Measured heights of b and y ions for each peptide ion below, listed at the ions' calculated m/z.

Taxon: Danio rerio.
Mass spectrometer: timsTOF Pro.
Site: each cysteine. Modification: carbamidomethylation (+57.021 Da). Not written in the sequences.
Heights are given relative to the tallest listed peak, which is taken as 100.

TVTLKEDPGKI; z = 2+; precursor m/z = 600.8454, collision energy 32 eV
```text
201.123=11 b(2)
260.197=4 y(2)
302.171=6 b(3)
317.218=7 y(3)
414.271=100 y(4)
415.255=7 b(4)
529.298=6 y(5)
543.350=4 b(5)
658.341=6 y(6)
672.393=4 b(6)
786.436=12 y(7)
787.420=24 b(7)
899.520=8 y(8)
941.494=8 b(9)
1000.567=21 y(9)
```

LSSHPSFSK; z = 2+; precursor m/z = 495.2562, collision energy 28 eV
```text
234.145=25 y(2)
381.213=37 y(3)
425.214=30 b(4)
468.245=8 y(4)
565.298=100 y(5)
609.299=27 b(6)
702.357=33 y(6)
756.367=40 b(7)
789.389=16 y(7)
843.400=36 b(8)
876.421=33 y(8)
```

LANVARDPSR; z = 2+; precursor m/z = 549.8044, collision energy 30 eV
```text
262.151=13 y(2)
299.171=23 b(3)
359.204=62 y(3)
398.240=12 b(4)
474.231=18 y(4)
625.378=35 b(6)
630.332=8 y(5)
701.369=3 y(6)
740.405=100 b(7)
914.480=3 y(8)
924.490=16 b(9)
```

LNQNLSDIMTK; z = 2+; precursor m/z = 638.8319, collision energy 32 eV
```text
228.134=26 b(2)
248.160=54 y(2)
356.193=39 b(3)
379.201=59 y(3)
470.236=34 b(4)
492.285=43 y(4)
583.320=8 b(5)
607.312=97 y(5)
670.352=50 b(6)
694.344=100 y(6)
785.379=8 b(7)
807.428=71 y(7)
898.463=37 b(8)
921.471=66 y(8)
1049.530=10 y(9)
1130.551=8 b(10)
```

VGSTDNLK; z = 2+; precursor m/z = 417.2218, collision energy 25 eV
```text
244.129=22 b(3)
260.197=29 y(2)
345.177=46 b(4)
374.240=32 y(3)
460.204=10 b(5)
489.267=38 y(4)
590.314=52 y(5)
677.346=35 y(6)
687.331=24 b(7)
734.368=100 y(7)
```

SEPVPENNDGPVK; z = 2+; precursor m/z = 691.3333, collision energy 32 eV
```text
400.255=79 y(4)
413.203=100 b(4)
515.282=46 y(5)
743.368=92 y(7)
872.411=64 y(8)
969.464=96 y(9)
1068.532=60 y(10)
```

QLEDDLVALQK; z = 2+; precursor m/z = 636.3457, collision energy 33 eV
```text
242.150=62 b(2)
275.171=23 y(2)
371.193=42 b(3)
388.255=51 y(3)
459.293=100 y(4)
486.219=42 b(4)
558.361=99 y(5)
601.246=44 b(5)
671.445=65 y(6)
714.330=10 b(6)
786.472=59 y(7)
813.399=9 b(7)
884.436=51 b(8)
901.499=42 y(8)
1030.542=48 y(9)
1125.579=49 b(10)
1143.626=32 y(10)
```